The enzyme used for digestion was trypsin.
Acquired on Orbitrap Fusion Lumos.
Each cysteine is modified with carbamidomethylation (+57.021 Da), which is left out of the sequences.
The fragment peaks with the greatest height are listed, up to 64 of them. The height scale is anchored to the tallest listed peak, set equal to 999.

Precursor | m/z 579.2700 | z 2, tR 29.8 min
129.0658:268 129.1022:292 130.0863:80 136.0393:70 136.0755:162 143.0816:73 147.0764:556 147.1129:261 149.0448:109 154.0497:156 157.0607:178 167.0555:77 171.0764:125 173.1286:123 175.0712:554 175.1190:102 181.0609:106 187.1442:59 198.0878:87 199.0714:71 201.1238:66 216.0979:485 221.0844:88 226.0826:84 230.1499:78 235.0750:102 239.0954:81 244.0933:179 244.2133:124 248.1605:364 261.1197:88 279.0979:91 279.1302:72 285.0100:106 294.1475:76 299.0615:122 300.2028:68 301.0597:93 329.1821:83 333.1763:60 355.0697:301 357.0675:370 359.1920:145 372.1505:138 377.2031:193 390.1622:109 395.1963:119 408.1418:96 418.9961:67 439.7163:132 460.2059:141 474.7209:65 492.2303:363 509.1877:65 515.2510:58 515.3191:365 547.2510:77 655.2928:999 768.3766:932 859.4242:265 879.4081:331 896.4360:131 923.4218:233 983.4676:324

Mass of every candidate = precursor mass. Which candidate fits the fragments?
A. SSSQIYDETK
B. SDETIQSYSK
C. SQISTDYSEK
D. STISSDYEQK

A; SSSQIYDETK. Count of matched b and y ions: 10 for A, 1 for B, 3 for C and 1 for D.

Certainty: 0.99
Fragment ions: 655.2928: y5; 768.3766: y6; 147.0764: a2; 175.0712: b2; 216.0979: int. SQ; 248.1605: y2; 492.2303: y4; 879.4081: y7-17; 983.4676: y8; 129.1022: y1-18; 147.1129: y1; 377.2031: y3; 244.0933: b3-18; 157.0607: b2-18; 136.0755: immonium Y; 359.1920: y3-18; 372.1505: b4-18; 439.7163: y7-18^2; 896.4360: y7; 390.1622: b4; 408.1418: int. YDE; 279.0979: int. YD; 198.0878: int. SQ-18; 329.1821: int. SQI; 130.0863: y1-17; 230.1499: y2-18; 509.1877: int. YDET